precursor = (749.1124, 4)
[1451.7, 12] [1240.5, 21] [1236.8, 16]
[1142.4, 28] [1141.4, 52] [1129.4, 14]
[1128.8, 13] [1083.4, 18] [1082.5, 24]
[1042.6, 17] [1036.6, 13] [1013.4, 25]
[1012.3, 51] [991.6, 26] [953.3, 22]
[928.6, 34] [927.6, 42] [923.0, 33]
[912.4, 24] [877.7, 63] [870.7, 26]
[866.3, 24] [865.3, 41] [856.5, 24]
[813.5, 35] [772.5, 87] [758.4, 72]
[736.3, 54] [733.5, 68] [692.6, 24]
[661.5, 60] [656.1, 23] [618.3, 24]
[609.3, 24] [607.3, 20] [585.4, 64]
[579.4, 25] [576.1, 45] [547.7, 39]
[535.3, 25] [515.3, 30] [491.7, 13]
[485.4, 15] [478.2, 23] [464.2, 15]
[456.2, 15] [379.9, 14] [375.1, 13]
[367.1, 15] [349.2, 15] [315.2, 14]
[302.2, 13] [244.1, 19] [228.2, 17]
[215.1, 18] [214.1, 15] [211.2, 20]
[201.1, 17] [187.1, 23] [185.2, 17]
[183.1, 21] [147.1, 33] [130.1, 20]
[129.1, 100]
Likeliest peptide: KVFFSEGAQANRHAPLVEFEEEESDK
Certainty: 99%
Precursor mass error: +0.1 ppm
Cleavages seen: 16 of 25
Protein: Methylcrotonoyl-CoA carboxylase subunit alpha, mitochondrial (Mccc1, Q99MR8)
Organism: Mus musculus
Precursor neutral mass: 2992.420 Da
Order taken from the database: K1-V2, G7-H13, P15-L16, S24-D25
Explained peaks: 129.1 y1-H2O | 147.1 y1 | 211.2 b2-NH3 | 228.2 b2 | 244.1 y2-H2O | 349.2 y3 | 375.1 b3 | 478.2 y4 | 491.7 b13(3+) | 515.3 b14(3+) | 585.4 b16(3+) | 607.3 y5 | 609.3 b5 | 618.3 b17(3+) | 736.3 y6 | 772.5 b14(2+) | 865.3 y7 | 866.3 y7 13C | 877.7 b16(2+) | 923.0 y24(3+) | 991.6 b18(2+) or y17-H2O(2+) | 1012.3 y8 | 1013.4 y8 13C | 1128.8 y20(2+) | 1129.4 b20(2+) | 1141.4 y9 | 1142.4 y9 13C | 1236.8 y22(2+) | 1240.5 y10

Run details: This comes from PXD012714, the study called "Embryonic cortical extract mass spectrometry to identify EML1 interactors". The sample comes from Mus musculus. The sample: strain: Swiss; material: embryonic cerebral cortex lysate; time: embryonic day 13.5; extract: Strep-Tactin pull-down, on-bead tryptic digest. For digestion, trypsin was used. MS instrument: Orbitrap Fusion | fragmentation: HCD. Fragment tolerance: 0.5 m/z.